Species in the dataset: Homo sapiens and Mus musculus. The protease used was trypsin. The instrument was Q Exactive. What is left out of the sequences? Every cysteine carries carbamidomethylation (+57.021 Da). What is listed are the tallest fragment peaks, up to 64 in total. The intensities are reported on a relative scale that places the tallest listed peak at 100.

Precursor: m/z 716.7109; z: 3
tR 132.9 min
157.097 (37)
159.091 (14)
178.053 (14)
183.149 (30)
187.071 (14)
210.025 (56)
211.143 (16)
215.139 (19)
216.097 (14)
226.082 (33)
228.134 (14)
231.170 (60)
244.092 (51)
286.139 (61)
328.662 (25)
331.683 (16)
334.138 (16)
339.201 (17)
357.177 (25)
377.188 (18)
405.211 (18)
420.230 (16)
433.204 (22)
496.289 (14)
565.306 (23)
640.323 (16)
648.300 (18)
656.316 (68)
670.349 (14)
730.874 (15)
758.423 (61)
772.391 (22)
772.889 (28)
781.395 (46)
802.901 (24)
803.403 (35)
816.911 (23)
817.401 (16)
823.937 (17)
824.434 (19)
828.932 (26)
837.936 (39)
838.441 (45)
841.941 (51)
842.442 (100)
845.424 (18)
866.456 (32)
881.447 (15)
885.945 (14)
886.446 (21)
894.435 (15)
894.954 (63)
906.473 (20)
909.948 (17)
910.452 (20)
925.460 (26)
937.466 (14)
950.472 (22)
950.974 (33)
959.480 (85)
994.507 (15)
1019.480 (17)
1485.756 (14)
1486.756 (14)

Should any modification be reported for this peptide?
No modification to report.

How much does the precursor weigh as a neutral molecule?
In daltons, 2147.111, from (m/z − 1.00728) × 3.

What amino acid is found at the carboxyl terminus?
Valine (V).

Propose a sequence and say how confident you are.
- VGEFSGANKEKLEATINELV (99%)

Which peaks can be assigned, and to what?
157.097	b2
216.097	int SGA
231.170	y2
286.139	b3
334.138	int GEF
357.177	int INE
405.211	a4
433.204	b4
648.300	b7
730.874	b14++
772.391	b15-H2O++
772.889	b15-NH3++
781.395	b15++
828.932	b16-H2O++
837.936	b16++
838.441	b16++ isotope
885.945	b17-H2O++
886.446	b17-NH3++
894.954	b17++
950.472	b18-H2O++
950.974	b18-NH3++
959.480	b18++
1019.480	b10

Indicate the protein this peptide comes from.
Thioredoxin (TXN, P10599, Homo sapiens), residues 86 to 105.